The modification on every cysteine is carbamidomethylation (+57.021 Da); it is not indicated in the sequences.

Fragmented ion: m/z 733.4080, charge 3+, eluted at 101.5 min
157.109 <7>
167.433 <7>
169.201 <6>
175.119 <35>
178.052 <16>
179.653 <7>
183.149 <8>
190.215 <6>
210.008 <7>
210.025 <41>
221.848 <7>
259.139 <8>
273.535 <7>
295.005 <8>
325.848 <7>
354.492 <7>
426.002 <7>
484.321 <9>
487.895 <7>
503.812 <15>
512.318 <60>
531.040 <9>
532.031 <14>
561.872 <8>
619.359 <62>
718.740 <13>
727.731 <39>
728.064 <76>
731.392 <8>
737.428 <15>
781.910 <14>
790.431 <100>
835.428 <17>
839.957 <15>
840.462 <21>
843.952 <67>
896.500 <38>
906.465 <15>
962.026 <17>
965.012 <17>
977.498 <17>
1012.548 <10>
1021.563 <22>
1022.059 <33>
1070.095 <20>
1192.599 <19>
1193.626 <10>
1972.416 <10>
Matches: {"RLLEPQLRSQAATDVLMTR": 0.99}
Elemental formula: C93H164N30O29S
Monoisotopic mass: 2197.2001 Da
Precursor mass error: +0.9 ppm
Matched intensity: 77%
Observed mass: 2197.202 Da
Explained peaks:
| m/z | ion |
|---|---|
| 175.119 | y1 |
| 619.359 | y5 |
| 835.428 | y7 |
| 906.465 | y8 |
| 977.498 | y9 |
| 1192.599 | y11 |
| 731.392 | y13++ |
| 843.952 | y15++ |
| 965.012 | y17++ |
| 1021.563 | y18++ |
| 512.318 | b4 |
| 737.428 | b6 |
| 503.812 | b8++ |
| 790.431 | b14++ |
| 839.957 | b15++ |
| 896.500 | b16++ |
| 962.026 | b17++ |
| 1012.548 | b18++ |
| 157.109 | y1-H2O |
| 259.139 | y2-NH3 |
| 781.910 | b14-NH3++ |
| 484.321 | a4 |
| 727.731 | precursor-NH3+++ |
| 728.064 | precursor-NH3+++ isotope |
| 840.462 | b15++ isotope |
| 1022.059 | y18++ isotope |

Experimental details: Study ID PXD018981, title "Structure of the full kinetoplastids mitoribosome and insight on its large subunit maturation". Species in the dataset: Leishmania tarentolae and Trypanosoma cruzi cruzi. The proteins underwent trypsin digestion. Instrument = Q Exactive.